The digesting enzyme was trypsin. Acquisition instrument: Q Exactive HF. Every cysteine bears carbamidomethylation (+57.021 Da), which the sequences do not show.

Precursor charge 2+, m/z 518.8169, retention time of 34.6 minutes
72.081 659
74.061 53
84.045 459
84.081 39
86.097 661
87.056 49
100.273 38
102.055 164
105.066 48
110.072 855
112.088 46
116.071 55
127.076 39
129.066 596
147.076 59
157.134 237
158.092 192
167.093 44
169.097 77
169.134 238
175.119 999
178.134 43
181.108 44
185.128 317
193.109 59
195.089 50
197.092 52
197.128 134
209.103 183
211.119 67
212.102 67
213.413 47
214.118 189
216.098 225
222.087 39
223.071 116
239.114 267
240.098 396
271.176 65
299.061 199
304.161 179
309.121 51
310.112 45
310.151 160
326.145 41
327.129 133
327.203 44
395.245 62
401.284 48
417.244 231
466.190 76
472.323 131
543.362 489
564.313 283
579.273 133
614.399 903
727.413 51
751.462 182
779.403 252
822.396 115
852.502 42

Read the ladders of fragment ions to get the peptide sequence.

The neutral mass of the precursor (m/z 518.8169, 2+) is 1035.619 Da.

Starting from water plus a proton (19.018), the y series reads from the C-terminus:
y1 175.119: +156.101 = R
y3 401.284: +226.165 = a mass that would fit L/I + L/I
y4 472.323: +71.039 = A
y5 543.362: +71.039 = A
y6 614.399: +71.037 = A
y7 751.462: +137.063 = H
y8 852.502: +101.040 = T
From the last y ion to the whole peptide (MH+): 184.12 = a gap that could be A + L/I

These steps get as far as [184.12]THAAA[226.165]R, leaving the gaps open.

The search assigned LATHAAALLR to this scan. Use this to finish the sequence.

Gap 184.12 -> LA (184.121)
Gap 226.165 -> LL (226.168)
Its calculated mass is 1035.619 Da, and the precursor gives 1035.619.

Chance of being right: 99%
Ions assigned: y1 = 175.119; y6 = 614.399; immonium H = 110.072; immonium L/I = 86.097; y5 = 543.362; b2 = 185.128; internal-TH = 239.114; a2 = 157.134; y1-NH3 = 158.092; internal-AAA = 214.118; internal-HA = 209.103; y7 = 751.462; internal-ATH = 310.151; y4 = 472.323; internal-TH-CO = 211.119; y2-NH3 = 271.176; immonium T = 74.061; y3 = 401.284; immonium R-NH3 = 112.088; internal-HA-CO = 181.108; internal-AAAL = 327.203; y8 = 852.502